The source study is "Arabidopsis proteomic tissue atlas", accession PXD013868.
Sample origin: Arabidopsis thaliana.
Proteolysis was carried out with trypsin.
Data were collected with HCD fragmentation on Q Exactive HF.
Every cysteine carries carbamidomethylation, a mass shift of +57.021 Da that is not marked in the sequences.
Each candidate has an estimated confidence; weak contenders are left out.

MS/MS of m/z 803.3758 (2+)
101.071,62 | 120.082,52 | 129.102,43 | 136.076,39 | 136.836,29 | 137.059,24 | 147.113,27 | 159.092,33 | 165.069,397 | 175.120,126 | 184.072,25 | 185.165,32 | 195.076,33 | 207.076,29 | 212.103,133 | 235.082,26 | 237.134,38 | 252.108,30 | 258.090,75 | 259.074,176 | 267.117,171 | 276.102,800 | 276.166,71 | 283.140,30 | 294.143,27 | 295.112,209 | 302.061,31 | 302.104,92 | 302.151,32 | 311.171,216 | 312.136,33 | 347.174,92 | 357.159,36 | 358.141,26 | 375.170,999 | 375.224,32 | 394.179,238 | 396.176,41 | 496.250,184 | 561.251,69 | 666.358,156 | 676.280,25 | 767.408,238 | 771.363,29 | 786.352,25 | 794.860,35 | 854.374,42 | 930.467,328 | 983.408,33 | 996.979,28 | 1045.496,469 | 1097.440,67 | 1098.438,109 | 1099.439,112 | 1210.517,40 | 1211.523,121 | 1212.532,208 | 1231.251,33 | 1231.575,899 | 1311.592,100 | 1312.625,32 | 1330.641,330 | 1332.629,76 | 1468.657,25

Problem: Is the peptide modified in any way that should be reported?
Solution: Yes, this peptide carries oxidation on M1.

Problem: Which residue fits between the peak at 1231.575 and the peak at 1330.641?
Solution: The difference is 99.066, which corresponds to valine (V), residue mass 99.068.

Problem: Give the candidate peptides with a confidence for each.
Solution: M(ox)QVWDYTGLGYTR
Chance of being right: 99%

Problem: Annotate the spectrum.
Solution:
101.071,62 imm(Q) | 120.082,52 ? | 129.102,43 ? | 136.076,39 imm(Y) | 136.836,29 ? | 137.059,24 ? | 147.113,27 ? | 159.092,33 imm(W) | 165.069,397 ? | 175.120,126 y1 | 184.072,25 ? | 185.165,32 ? | 195.076,33 ? | 207.076,29 ? | 212.103,133 b2-CH4SO | 235.082,26 ? | 237.134,38 ? | 252.108,30 ? | 258.090,75 b2-H2O | 259.074,176 b2-NH3 | 267.117,171 ? | 276.102,800 b2 | 276.166,71 y2 | 283.140,30 ? | 294.143,27 ? | 295.112,209 ? | 302.061,31 ? | 302.104,92 ? | 302.151,32 ? | 311.171,216 b3-CH4SO | 312.136,33 ? | 347.174,92 a3 | 357.159,36 b3-H2O | 358.141,26 b3-NH3 | 375.170,999 b3 | 375.224,32 ? | 394.179,238 ? | 396.176,41 ? | 496.250,184 y4 | 561.251,69 b4 | 666.358,156 y6 | 676.280,25 b5 | 767.408,238 y7 | 771.363,29 ? | 786.352,25 ? | 794.860,35 precursor-NH3^2 | 854.374,42 ? | 930.467,328 y8 | 983.408,33 ? | 996.979,28 ? | 1045.496,469 y9 | 1097.440,67 ? | 1098.438,109 ? | 1099.439,112 ? | 1210.517,40 ? | 1211.523,121 ? | 1212.532,208 ? | 1231.251,33 ? | 1231.575,899 y10 | 1311.592,100 ? | 1312.625,32 y11-H2O | 1330.641,330 y11 | 1332.629,76 ? | 1468.657,25 ?